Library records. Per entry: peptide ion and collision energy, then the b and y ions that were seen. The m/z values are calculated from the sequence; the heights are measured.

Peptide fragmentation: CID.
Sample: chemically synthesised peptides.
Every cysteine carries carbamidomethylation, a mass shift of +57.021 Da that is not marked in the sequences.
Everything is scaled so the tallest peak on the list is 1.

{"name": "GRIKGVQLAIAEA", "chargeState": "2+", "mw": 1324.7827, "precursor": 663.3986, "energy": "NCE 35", "mzs": [214.13, 290.13, 327.21, 370.23, 403.22, 426.77, 455.31, 462.29, 474.26, 500.30, 512.33, 518.83, 554.35, 556.84, 587.34, 611.40, 618.87, 634.89, 715.40, 739.46, 852.54, 871.49, 923.58, 1036.66, 1107.70], "intensities": [0.02, 0.03, 0.02, 0.03, 0.03, 0.08, 0.10, 0.22, 0.03, 0.03, 0.07, 0.32, 0.33, 0.17, 0.05, 0.16, 1.00, 0.03, 0.03, 0.13, 0.15, 0.01, 0.23, 0.14, 0.07], "ann": ["b2", "y3", "b3", "b7(2+)", "y4", "b8(2+)", "b4", "b9(2+)", "y5", "y10(2+)", "b5", "b10(2+)", "b11(2+)", "y11(2+)", "y6", "b6", "b12(2+)", "y12(2+)", "y7", "b7", "b8", "y9", "b9", "b10", "b11"]}

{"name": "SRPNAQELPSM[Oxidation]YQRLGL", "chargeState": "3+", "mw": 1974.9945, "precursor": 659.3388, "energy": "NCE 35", "mzs": [244.14, 302.21, 327.67, 375.22, 392.19, 448.74, 455.24, 458.31, 497.26, 526.27, 540.78, 586.37, 597.32, 614.29, 695.82, 725.87, 749.43, 759.85, 761.39, 783.37, 837.90, 866.94, 894.45, 896.47, 922.96, 983.50, 1080.55], "intensities": [0.01, 0.03, 0.01, 0.01, 0.11, 0.59, 0.01, 0.13, 0.05, 0.03, 1.00, 0.08, 0.13, 0.10, 0.09, 0.01, 0.07, 0.14, 0.02, 0.16, 0.41, 0.09, 0.59, 0.48, 0.40, 0.03, 0.34], "ann": ["b2", "y3", "b6(2+)", "y6(2+)", "b7(2+)", "y7(2+)", "b4", "y4", "b9(2+)", "b5", "y9(2+)", "y5", "y10(2+)", "b11(2+)", "b12(2+)", "y12(2+)", "y6", "b13(2+)", "y13(2+)", "b7", "b14(2+)", "y15(2+)", "b15(2+)", "y7", "b16(2+)", "y8", "y9"]}

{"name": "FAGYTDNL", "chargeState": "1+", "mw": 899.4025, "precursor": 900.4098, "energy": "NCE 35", "mzs": [276.13, 361.17, 439.20, 462.22, 540.25, 625.28, 655.27, 682.30, 753.34, 769.32], "intensities": [0.05, 0.04, 0.16, 0.44, 0.27, 0.16, 1.00, 0.53, 0.11, 0.73], "ann": ["b3", "y3", "b4", "y4", "b5", "y5", "b6", "y6", "y7", "b7"]}

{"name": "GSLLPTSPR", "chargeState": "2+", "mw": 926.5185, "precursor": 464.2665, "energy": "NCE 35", "mzs": [258.14, 272.17, 279.16, 335.70, 359.20, 371.23, 392.24, 557.30, 670.39], "intensities": [0.13, 0.01, 0.03, 0.04, 0.01, 0.59, 0.02, 1.00, 0.07], "ann": ["b3", "y2", "y5(2+)", "y6(2+)", "y3", "b4", "y7(2+)", "y5", "y6"]}

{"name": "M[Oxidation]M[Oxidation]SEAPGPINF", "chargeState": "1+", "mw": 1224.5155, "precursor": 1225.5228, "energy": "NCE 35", "mzs": [490.27, 547.29, 582.19, 644.34, 715.38, 736.26, 931.45, 946.40, 1060.44], "intensities": [0.03, 0.01, 0.03, 1.00, 0.18, 0.02, 0.02, 0.14, 0.10], "ann": ["y4", "y5", "b5", "y6", "y7", "b7", "y9", "b9", "b10"]}

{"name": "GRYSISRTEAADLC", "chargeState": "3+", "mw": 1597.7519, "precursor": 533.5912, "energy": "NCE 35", "mzs": [179.05, 292.13, 407.16, 525.77, 561.29, 596.81, 654.32, 710.86], "intensities": [0.13, 0.05, 0.03, 0.01, 0.08, 0.22, 0.19, 1.00], "ann": ["y1", "y2", "y3", "b9(2+)", "b10(2+)", "b11(2+)", "b12(2+)", "b13(2+)"]}

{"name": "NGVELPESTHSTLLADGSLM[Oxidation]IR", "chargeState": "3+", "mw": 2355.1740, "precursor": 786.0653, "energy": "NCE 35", "mzs": [271.14, 288.20, 400.18, 404.21, 435.24, 439.72, 496.27, 513.27, 532.75, 548.32, 552.81, 603.33, 610.32, 626.79, 635.35, 646.85, 683.34, 692.38, 739.36, 739.88, 765.90, 775.40, 807.40, 809.42, 826.39, 832.91, 861.42, 873.94, 878.44, 904.94, 922.46, 961.48, 979.01, 991.52, 1035.00, 1043.53, 1091.54, 1104.61, 1121.57, 1151.53], "intensities": [0.08, 0.06, 0.04, 0.06, 0.12, 0.04, 0.10, 0.12, 0.04, 0.10, 0.04, 0.06, 0.08, 0.15, 0.17, 0.08, 0.25, 0.31, 0.06, 0.60, 0.71, 0.27, 0.25, 0.08, 0.02, 0.15, 0.12, 0.04, 0.23, 0.21, 1.00, 0.06, 0.31, 0.08, 0.31, 0.85, 0.08, 0.02, 0.02, 0.04], "ann": ["b3", "y2", "b4", "y7(2+)", "y3", "y8(2+)", "y9(2+)", "b5", "b10(2+)", "y4", "y10(2+)", "y11(2+)", "b6", "b12(2+)", "y5", "y12(2+)", "b13(2+)", "y6", "b7", "b14(2+)", "y14(2+)", "b15(2+)", "y7", "y15(2+)", "b8", "b16(2+)", "b17(2+)", "y16(2+)", "y8", "b18(2+)", "y17(2+)", "b19(2+)", "y18(2+)", "y9", "b20(2+)", "y19(2+)", "b21(2+)", "y10", "y21(2+)", "b11"]}

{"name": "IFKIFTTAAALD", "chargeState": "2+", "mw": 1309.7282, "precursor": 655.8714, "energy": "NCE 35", "mzs": [247.13, 261.16, 318.17, 389.25, 426.25, 460.24, 497.29, 502.34, 525.80, 532.81, 561.29, 589.35, 599.33, 649.41, 662.34, 750.45, 809.40, 851.50, 922.54, 993.58, 1050.58, 1064.61, 1177.70, 1197.65], "intensities": [0.11, 0.03, 0.03, 0.12, 0.03, 0.05, 0.08, 0.09, 0.10, 0.30, 0.14, 1.00, 0.19, 0.08, 0.03, 0.10, 0.08, 0.06, 0.18, 0.11, 0.10, 0.35, 0.02, 0.05], "ann": ["y2", "b2", "y3", "b3", "b7(2+)", "y5", "b9(2+)", "b4", "y10(2+)", "b10(2+)", "y6", "b11(2+)", "y11(2+)", "b5", "y7", "b6", "y8", "b7", "b8", "b9", "y10", "b10", "b11", "y11"]}

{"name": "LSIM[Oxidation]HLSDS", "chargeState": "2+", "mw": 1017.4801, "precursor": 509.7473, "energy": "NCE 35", "mzs": [201.12, 221.08, 299.65, 308.11, 314.21, 353.15, 356.20, 399.71, 409.69, 421.19, 453.21, 457.23, 461.24, 558.25, 598.30, 705.29, 711.39, 798.42, 818.37, 905.40, 913.44], "intensities": [0.12, 0.10, 0.03, 0.05, 0.04, 0.01, 0.03, 0.05, 0.29, 0.07, 0.15, 1.00, 0.08, 0.10, 0.09, 0.14, 0.21, 0.22, 0.28, 0.17, 0.06], "ann": ["b2", "y2", "b5(2+)", "y3", "b3", "y6(2+)", "b6(2+)", "b7(2+)", "y7(2+)", "y4", "y8(2+)", "b8(2+)", "b4", "y5", "b5", "y6", "b6", "b7", "y7", "y8", "b8"]}

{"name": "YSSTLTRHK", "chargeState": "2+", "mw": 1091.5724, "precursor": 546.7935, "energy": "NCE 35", "mzs": [251.10, 338.13, 378.23, 405.21, 421.75, 439.18, 440.27, 465.26, 473.74, 541.32, 653.31, 654.40, 755.45, 809.42, 842.48, 946.47], "intensities": [0.16, 0.05, 0.11, 0.11, 0.32, 0.21, 0.37, 0.16, 0.11, 1.00, 0.21, 0.16, 0.26, 0.21, 0.16, 0.32], "ann": ["b2", "b3", "y6(2+)", "b7(2+)", "y7(2+)", "b4", "y3", "y8(2+)", "b8(2+)", "y4", "b6", "y5", "y6", "b7", "y7", "b8"]}